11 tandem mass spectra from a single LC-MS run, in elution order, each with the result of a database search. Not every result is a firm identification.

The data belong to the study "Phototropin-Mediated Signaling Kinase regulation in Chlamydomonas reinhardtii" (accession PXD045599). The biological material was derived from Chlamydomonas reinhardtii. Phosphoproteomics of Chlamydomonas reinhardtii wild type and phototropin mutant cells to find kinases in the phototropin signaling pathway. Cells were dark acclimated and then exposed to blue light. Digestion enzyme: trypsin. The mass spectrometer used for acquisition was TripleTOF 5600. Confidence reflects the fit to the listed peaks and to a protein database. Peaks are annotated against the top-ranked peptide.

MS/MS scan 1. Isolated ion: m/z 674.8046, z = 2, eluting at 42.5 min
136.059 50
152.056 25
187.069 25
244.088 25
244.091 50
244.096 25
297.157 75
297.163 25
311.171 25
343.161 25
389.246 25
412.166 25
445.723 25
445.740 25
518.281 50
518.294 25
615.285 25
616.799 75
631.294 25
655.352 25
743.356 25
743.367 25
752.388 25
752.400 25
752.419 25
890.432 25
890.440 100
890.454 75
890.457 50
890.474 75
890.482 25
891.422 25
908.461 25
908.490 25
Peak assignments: y3 at 389.246 | y4 at 518.294 | y5 at 655.352 | y6 at 752.400 | b2 at 187.069 | b3 at 244.091 | b4 at 343.161 | y8-H3PO4 at 908.461
Rank 1: ADGVSS[+79.9663]PHELTR (prob. 70%); ADGVS[+79.9663]SPHELTR (prob. 25%)
Localization is not certain.
Precursor neutral mass: 1347.595 Da

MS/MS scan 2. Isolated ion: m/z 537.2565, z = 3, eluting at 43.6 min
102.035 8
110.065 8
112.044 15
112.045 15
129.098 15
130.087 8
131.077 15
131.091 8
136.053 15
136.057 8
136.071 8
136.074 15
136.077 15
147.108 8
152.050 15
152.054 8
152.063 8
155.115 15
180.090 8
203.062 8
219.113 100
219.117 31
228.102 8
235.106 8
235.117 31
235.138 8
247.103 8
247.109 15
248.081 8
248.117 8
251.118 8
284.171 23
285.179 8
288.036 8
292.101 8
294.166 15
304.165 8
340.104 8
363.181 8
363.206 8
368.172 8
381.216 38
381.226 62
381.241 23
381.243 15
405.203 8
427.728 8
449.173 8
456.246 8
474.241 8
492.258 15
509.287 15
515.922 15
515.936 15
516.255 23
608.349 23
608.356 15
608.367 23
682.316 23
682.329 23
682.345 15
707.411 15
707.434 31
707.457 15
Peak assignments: y2 at 284.171 | y3 at 381.226 | y4 at 509.287 | y5 at 608.349 | y6 at 707.411 | y7++ at 427.728 | y8++ at 456.246 | y12++ at 682.316 | b2 at 247.109 | b4 at 449.173 | y1-NH3 at 130.087 | y4-NH3 at 492.258 | a2 at 219.117 | imm Y at 136.077
Rank 1: M[+15.9949]VSDYSGM[+15.9949]VVQPHK (prob. 99%)
Theoretical neutral mass: 1608.7276 Da | Precursor neutral mass: 1608.748 Da

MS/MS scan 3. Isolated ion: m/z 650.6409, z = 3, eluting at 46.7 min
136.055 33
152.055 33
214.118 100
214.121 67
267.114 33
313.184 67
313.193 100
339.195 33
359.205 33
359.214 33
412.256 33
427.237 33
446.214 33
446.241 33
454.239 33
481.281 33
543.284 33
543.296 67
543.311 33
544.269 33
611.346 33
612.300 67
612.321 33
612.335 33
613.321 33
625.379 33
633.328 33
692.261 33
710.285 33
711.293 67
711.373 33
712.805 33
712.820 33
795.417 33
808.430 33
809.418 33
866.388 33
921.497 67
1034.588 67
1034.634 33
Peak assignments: y3 at 359.205 | y4 at 446.241 | y5 at 543.284 | y6 at 710.285 | y8 at 866.388 | b2 at 214.118 | b3 at 313.184 | b4 at 412.256 | y6-H3PO4 at 612.300 | y7-H3PO4 at 711.373 | b5-H2O at 481.281
Rank 1: VNVVSADGGNGNGVS[+79.9663]PSPSR (prob. 85%)
Theoretical neutral mass: 1948.8640 Da | Precursor neutral mass: 1948.901 Da

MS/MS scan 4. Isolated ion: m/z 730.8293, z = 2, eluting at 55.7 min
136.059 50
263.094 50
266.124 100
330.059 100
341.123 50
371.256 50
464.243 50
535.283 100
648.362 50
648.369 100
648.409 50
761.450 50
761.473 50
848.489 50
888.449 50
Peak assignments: y4 at 464.243 | y5 at 535.283 | y6 at 648.369 | y7 at 761.450 | y8 at 848.489
Rank 1: GDSGS[+79.9663]ESLIASTTR (prob. 55%); GDS[+79.9663]GSESLIASTTR (prob. 35%)
Localization is not certain.
Precursor neutral mass: 1459.644 Da

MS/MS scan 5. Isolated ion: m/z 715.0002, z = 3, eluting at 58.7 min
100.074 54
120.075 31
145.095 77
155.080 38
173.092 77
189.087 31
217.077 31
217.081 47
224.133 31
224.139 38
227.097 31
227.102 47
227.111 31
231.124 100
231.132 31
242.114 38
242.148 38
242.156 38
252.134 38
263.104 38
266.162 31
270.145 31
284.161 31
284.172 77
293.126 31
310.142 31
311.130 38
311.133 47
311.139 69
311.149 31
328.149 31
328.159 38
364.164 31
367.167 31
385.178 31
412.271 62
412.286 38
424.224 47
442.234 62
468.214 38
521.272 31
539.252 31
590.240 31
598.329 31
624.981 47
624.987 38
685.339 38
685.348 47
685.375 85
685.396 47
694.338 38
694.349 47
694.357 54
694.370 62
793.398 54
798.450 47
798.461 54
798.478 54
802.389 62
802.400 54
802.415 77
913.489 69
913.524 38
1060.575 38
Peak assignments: y2 at 284.172 | y3 at 412.271 | y5 at 598.329 | y6 at 685.375 | y7 at 798.450 | y8 at 913.489 | y12++ at 694.349 | y14++ at 802.389 | b2 at 173.092 | y2-H2O at 266.162 | y12-H2O++ at 685.339 | b2-H2O at 155.080 | b3-H3PO4 at 242.114 | b5-H3PO4 at 442.234 | a2 at 145.095 | int(TPE-H2O) at 310.142 | int(TPE) at 328.149
Rank 1: ATS[+79.9663]SIDTPETFDLSADKHK (prob. 45%); ATSS[+79.9663]IDTPETFDLSADKHK (prob. 35%); AT[+79.9663]SSIDTPETFDLSADKHK (prob. 10%); ATSSIDT[+79.9663]PETFDLSADKHK (prob. 5%)
Localization is not certain.
Precursor neutral mass: 2141.979 Da

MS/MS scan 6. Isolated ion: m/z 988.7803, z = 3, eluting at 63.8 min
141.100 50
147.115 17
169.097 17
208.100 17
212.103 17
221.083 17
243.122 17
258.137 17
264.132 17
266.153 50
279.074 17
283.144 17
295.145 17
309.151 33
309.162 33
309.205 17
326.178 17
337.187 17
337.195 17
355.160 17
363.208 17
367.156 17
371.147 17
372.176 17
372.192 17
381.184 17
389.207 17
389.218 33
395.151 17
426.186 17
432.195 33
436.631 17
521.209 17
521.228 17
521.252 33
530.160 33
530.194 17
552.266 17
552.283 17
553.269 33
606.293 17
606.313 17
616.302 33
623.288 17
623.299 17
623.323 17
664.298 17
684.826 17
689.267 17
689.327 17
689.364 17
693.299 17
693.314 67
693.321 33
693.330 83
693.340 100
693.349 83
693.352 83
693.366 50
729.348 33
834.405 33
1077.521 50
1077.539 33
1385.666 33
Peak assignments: y1 at 147.115 | y3 at 389.218 | y4 at 552.283 | y5 at 623.323 | y9 at 1077.521 | y12 at 1385.666 | y12++ at 693.340 | y3-NH3 at 372.192 | y5-NH3 at 606.293 | y12-NH3++ at 684.826 | b4-H3PO4 at 367.156
Rank 1: EGT[+79.9663]PT[+79.9663]PEAQTAPAPAPPNPDLEAYNQK (prob. 45%); EGTPT[+79.9663]PEAQT[+79.9663]APAPAPPNPDLEAYNQK (prob. 25%); EGT[+79.9663]PTPEAQT[+79.9663]APAPAPPNPDLEAYNQK (prob. 20%)
Localization is not certain.
Precursor neutral mass: 2963.319 Da

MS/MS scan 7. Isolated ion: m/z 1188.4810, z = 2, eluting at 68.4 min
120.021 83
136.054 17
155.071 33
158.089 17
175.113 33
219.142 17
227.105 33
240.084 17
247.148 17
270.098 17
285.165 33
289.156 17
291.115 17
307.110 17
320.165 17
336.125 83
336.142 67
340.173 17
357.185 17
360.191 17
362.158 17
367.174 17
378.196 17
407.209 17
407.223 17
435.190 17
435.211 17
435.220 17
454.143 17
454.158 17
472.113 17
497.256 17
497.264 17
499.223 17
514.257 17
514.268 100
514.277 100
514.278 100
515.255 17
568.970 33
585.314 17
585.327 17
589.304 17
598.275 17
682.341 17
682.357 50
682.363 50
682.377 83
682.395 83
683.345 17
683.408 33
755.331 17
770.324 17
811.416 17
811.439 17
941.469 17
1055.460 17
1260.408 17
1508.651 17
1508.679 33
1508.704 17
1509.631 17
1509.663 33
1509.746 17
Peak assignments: y6 at 514.277 | y7 at 585.314 | y8 at 682.363 | y9 at 811.416 | b3 at 336.142 | b4 at 435.211 | b5 at 598.275 | b7 at 770.324 | y6-NH3 at 497.256 | y16-H3PO4 at 1508.651
Rank 1: GMFVYGDPGDS[+79.9663]DDEEPAPGAGGR (prob. 90%)
Theoretical neutral mass: 2374.9049 Da | Precursor neutral mass: 2374.947 Da

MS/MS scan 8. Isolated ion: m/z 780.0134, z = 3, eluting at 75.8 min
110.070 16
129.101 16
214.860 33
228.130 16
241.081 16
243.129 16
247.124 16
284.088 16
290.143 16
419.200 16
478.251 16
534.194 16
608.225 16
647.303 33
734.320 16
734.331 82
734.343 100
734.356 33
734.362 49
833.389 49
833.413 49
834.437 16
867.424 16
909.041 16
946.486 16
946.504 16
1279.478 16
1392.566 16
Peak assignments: y2 at 290.143 | y5 at 647.303 | y6 at 734.331 | y7 at 833.389 | y8 at 946.486
Rank 1: LEDDDGEDM[+15.9949]EGGLLVSLDEDR (prob. 90%)
Theoretical neutral mass: 2336.9802 Da | Precursor neutral mass: 2337.018 Da

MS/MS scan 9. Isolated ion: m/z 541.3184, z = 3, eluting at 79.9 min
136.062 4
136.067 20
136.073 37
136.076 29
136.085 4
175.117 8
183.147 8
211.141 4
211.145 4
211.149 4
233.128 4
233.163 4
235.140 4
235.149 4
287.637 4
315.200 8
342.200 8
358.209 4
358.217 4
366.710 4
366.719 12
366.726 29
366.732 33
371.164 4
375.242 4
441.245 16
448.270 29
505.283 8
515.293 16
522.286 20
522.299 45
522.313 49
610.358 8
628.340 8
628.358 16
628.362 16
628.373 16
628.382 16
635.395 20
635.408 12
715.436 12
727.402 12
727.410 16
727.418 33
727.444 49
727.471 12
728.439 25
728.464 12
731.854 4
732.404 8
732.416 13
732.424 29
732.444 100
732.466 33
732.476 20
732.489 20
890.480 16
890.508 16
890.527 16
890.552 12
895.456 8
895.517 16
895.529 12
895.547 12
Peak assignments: y1 at 175.117 | y3 at 375.242 | y4 at 522.299 | y5 at 635.395 | y6 at 732.444 | y6++ at 366.726 | y7 at 895.517 | b5 at 515.293 | b6 at 628.362 | b7 at 727.444 | b8 at 890.508 | y3-NH3 at 358.209 | y4-NH3 at 505.283 | y6-NH3++ at 358.217 | b6-H2O at 610.358 | imm Y at 136.076
Rank 1: KSAEVLVYPIFTVR (prob. 99%)
Theoretical neutral mass: 1620.9239 Da | Precursor neutral mass: 1620.933 Da

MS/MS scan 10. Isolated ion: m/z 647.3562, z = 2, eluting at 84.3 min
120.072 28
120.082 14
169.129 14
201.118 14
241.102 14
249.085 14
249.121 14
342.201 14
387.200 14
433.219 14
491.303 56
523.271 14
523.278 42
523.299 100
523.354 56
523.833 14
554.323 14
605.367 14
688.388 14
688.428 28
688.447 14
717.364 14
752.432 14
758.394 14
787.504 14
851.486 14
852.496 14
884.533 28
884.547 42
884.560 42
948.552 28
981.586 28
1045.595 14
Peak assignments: y5 at 605.367 | y7 at 851.486 | y8 at 948.552 | y9 at 1045.595 | y9++ at 523.299 | b2 at 249.121 | y9-CH4SO++ at 491.303 | imm F at 120.082 | y7 isotope at 852.496
Rank 1: FTPPVM[+15.9949]LGFLR (prob. 90%)
Theoretical neutral mass: 1292.6951 Da | Precursor neutral mass: 1292.698 Da

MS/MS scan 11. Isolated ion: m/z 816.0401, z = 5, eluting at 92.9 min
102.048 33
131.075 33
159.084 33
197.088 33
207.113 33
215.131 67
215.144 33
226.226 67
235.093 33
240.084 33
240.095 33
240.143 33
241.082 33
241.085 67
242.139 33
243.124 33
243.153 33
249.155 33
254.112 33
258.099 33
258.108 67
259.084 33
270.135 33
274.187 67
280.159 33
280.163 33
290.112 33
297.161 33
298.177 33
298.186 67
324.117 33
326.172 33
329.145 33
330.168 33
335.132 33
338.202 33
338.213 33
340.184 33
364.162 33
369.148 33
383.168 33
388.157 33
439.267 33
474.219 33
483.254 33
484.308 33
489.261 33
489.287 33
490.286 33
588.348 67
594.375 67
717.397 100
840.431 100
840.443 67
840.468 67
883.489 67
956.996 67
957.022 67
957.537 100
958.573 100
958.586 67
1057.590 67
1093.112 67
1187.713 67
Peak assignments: y2 at 274.187 | y4 at 489.287 | y5 at 588.348 | y6 at 717.397 | y8 at 958.573 | y17++ at 956.996 | b4 at 484.308 | b3-H2O at 338.213 | b5-NH3++ at 298.177
Rank 1: EILKQPQSSPLSVEEQVASLYAGTNGYLDKLEVSQVR (prob. 60%)
Precursor neutral mass: 4075.164 Da